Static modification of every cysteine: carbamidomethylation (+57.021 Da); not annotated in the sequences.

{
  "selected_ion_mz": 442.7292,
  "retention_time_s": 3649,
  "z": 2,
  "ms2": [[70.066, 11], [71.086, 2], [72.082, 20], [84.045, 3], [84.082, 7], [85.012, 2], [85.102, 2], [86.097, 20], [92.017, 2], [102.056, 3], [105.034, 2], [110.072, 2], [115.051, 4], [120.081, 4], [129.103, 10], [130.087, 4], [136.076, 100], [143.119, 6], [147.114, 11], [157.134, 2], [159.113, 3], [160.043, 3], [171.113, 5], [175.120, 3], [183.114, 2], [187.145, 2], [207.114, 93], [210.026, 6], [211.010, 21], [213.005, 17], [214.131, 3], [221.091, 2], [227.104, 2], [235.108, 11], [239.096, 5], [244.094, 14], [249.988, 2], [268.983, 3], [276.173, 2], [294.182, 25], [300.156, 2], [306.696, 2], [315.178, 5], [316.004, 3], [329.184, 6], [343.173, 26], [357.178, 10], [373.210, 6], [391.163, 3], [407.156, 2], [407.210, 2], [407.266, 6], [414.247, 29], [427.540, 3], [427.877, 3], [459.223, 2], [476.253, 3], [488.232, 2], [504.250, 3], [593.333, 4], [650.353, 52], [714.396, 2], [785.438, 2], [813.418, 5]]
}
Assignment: AYGGEIFK (confidence 99%)
PTMs: none
Formula: C42H61N9O12
Calculated mass: 883.4440 Da
Precursor error: -0.1 ppm
Backbone bonds with an ion: 6 of 7
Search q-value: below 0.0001
Peak annotations: Imm-E-18 (84.045) | Imm-K-17 (84.082) | Imm-L/I (86.097) | Imm-E (102.056) | int GG (115.051) | Imm-F (120.081) | y1-18 (129.103) | y1-17 (130.087) | Imm-Y (136.076) | y1 (147.114) | a2 (207.114) | int YG (221.091) | b2 (235.108) | int GGE (244.094) | y2-18 (276.173) | y2 (294.182) | int GEI (300.156) | int GGEI (357.178) | int YGGE (407.156) | y7^2+ (407.210) | y3 (407.266) | y5 (593.333) | y6 (650.353) | y7 (813.418)

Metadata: For digestion, trypsin was used. Mass spectrometer: Q Exactive.